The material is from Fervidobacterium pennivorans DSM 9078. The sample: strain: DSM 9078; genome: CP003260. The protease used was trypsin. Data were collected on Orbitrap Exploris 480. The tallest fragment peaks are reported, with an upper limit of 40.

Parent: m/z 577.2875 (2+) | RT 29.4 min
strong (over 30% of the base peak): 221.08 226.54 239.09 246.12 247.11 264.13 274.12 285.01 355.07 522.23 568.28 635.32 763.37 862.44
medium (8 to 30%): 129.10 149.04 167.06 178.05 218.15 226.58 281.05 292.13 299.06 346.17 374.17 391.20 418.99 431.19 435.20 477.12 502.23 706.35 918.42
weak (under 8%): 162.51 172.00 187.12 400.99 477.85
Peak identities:
* 218.15 = y2 +AK
* 435.20 = y4 +GC(+57.02)
* 522.23 = y5 +S
* 635.32 = y6 +L
* 706.35 = y7 +A
* 763.37 = y8 +G
* 862.44 = y9 +V
* 292.13 = b2 +QY
* 391.20 = b3 +V
* 129.10 = y1-H2O
* 274.12 = b2-H2O
* 374.17 = b3-NH3
* 431.19 = b4-NH3
* 502.23 = b5-NH3
* 918.42 = b9-H2O
* 264.13 = a2
* 568.28 = prec-H2O²⁺
Call: QYVGALSGC(+57.02)AK
Confidence: near certain, 99%
Calculated mass: 1152.5597 Da
Error: +0.6 ppm
Bond coverage: 7 of 10
Protein match: GLUG motif-containing protein (Ferpe_1998, H9UEV3)
Residues: 565-575
Protein's organism: Fervidobacterium pennivorans
Precursor neutral mass: 1152.560 Da
Order not shown by the fragments: Q1-Y2, G8-C9, A10-K11